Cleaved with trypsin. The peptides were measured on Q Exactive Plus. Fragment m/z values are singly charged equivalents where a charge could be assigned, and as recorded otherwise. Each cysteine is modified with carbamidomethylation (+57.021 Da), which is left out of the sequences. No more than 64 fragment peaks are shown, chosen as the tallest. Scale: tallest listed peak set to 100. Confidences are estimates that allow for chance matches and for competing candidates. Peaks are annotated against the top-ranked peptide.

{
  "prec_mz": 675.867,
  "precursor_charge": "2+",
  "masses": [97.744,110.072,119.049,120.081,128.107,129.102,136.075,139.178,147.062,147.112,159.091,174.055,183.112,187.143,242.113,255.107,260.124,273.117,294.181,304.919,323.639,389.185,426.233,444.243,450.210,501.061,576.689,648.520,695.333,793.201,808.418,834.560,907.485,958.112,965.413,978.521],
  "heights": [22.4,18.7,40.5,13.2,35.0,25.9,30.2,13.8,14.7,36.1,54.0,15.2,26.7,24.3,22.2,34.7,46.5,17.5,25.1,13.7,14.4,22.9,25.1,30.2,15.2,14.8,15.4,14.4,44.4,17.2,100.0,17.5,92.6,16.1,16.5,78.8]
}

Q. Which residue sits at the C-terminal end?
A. Lysine, symbol K.

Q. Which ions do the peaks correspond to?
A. 147.112 (y1 +K), 294.181 (y2 +F), 695.333 (y6), 808.418 (y7 +L), 907.485 (y8 +V), 978.521 (y9 +A), 260.124 (b3 +TGT), 444.243 (b5 +LA), 129.102 (y1-H2O), 242.113 (b3-H2O), 426.233 (b5-H2O), 120.081 (immonium F)

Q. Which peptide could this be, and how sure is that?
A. TGTLAVLANTDFK
Confidence: near certain

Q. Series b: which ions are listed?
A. b3 and b5.

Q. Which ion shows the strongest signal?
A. The signal at m/z 808.418 corresponds to y7, namely the last 7 residues (LANTDFK), charge 1+.

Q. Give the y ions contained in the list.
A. y1, y2, y6, y7, y8 and y9.